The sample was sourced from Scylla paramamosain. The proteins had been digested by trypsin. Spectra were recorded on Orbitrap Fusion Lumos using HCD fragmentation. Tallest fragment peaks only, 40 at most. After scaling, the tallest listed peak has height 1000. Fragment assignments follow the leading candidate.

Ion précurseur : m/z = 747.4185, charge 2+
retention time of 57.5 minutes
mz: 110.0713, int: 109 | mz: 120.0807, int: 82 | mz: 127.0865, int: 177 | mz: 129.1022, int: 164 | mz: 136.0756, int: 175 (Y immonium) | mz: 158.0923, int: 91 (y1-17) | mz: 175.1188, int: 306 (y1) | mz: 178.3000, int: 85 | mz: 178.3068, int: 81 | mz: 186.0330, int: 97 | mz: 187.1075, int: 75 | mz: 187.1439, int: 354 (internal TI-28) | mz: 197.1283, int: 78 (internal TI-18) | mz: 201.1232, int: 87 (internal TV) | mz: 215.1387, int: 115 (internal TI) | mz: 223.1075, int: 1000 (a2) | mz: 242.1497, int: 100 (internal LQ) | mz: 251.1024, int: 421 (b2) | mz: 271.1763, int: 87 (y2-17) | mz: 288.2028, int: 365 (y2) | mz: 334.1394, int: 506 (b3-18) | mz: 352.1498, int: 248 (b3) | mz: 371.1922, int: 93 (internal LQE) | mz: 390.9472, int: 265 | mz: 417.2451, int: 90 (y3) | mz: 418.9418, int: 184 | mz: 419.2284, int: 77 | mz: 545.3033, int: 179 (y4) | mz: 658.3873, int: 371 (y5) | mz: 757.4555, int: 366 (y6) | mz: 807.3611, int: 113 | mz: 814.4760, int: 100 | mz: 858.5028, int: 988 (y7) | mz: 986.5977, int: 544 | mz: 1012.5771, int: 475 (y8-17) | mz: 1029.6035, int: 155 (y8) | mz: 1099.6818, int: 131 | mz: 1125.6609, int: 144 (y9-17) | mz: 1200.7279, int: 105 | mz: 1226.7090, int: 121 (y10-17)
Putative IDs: {"SYTIK[Carbamyl]TVLQELR": "fairly confident"}
Modified residues: carbamylation on K5 | Molecular formula: C66H112N18O21 | Calculated monoisotopic mass: 1492.8249 Da | Error: -1.7 ppm | Explained intensity: 74% | Bond coverage: 10 of 11 | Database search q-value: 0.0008 | Protein: UBC core domain-containing protein (O3P69_019331, A0AAW0SVC0) | Position in protein: 111-122 | Neutral mass: 1492.822 Da | Residues whose order the peaks leave open: S1-Y2